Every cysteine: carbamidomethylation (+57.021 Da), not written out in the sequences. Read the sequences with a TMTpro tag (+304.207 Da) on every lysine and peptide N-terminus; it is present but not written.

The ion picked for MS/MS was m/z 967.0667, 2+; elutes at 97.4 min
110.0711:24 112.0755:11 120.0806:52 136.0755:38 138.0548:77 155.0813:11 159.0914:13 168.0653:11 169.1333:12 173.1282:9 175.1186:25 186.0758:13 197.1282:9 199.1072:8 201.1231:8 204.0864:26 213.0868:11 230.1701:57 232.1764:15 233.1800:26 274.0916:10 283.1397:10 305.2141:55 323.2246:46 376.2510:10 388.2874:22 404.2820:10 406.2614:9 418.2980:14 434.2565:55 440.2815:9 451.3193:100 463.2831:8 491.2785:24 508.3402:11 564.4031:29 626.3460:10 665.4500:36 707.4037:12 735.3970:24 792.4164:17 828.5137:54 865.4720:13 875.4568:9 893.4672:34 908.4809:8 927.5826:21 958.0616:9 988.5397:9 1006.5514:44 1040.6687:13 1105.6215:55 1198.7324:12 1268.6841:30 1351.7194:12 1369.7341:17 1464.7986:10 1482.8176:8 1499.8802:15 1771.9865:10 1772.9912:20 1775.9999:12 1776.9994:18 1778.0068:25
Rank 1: EGPFGTLVYTIK, secure
Modified residues: only the fixed ones
Precursor mass error: -1.5 ppm
Share of listed intensity explained: 58%
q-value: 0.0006
Protein match: Metalloproteinase inhibitor 3 (TIMP3, P35625)
Organism: Homo sapiens
Measured neutral mass: 1932.119 Da
Stretches of unproven order: P3-F4
Labelled peaks: 120.0806 imm. F, 136.0755 imm. Y, 155.0813 internal GP, 305.2141 tag ion, 406.2614 a1, 434.2565 b1, 451.3193 y1, 463.2831 a2, 491.2785 b2, 564.4031 y2, 665.4500 y3, 707.4037 a4, 735.3970 b4, 792.4164 b5, 828.5137 y4, 865.4720 a6, 875.4568 b6-H2O, 893.4672 b6, 927.5826 y5, 958.0616 precursor-H2O++, 988.5397 b7-H2O, 1006.5514 b7, 1040.6687 y6, 1105.6215 b8, 1198.7324 y8, 1268.6841 b9, 1351.7194 b10-H2O, 1369.7341 b10, 1464.7986 b11-H2O, 1482.8176 b11, 1499.8802 y11

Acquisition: The origin of the sample is Homo sapiens. The proteins had been digested by trypsin. MS2 spectra: HCD, acquired on Orbitrap Exploris 480.